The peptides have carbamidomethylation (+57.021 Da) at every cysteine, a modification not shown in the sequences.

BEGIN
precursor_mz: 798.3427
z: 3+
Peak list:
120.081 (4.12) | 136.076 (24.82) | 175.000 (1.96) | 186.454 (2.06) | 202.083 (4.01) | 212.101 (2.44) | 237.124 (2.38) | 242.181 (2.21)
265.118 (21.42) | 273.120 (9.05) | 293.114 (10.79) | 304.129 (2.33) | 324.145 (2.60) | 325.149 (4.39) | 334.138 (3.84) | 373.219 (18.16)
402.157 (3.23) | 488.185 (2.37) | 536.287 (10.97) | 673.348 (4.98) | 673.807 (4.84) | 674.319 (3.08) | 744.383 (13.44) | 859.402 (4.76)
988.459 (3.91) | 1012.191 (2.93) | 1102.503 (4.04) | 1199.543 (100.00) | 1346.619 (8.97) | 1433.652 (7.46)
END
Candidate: YESNAMTYSFPNEN[+0.9840]AHYPTR, probability 0.98
Modified residues: deamidation on N14; Molecular formula: C105H145N27O36S; Precursor mass error: -0.1 ppm; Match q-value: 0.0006; Precursor neutral mass: 2392.006 Da; Order not fixed by the main ion series: Y1-E2, S3-Y8, P18-R20
Peak identities:
y3: 373.22
y4: 536.29
y5: 673.35
y6: 744.38
y7: 859.40
y8: 988.46
y9: 1102.50
y10: 1199.54
y11: 1346.62
y11^2+: 673.81
y12: 1433.65
b2: 293.11
a2: 265.12
internal SN: 202.08
internal SNA: 273.12
immonium F: 120.08
immonium Y: 136.08

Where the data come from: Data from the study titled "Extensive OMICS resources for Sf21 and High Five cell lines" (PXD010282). The study covers Spodoptera frugiperda and Trichoplusia ni. Sample conditions: strain: High Five; material: cells; extract: tryptic peptides, high pH reversed-phase prefractionated; method: MaxQuant Andromeda peak list, HCD FTMS. Cleaved with trypsin. Multiply charged fragments may be listed at their singly charged m/z, since the data were charge-deconvoluted.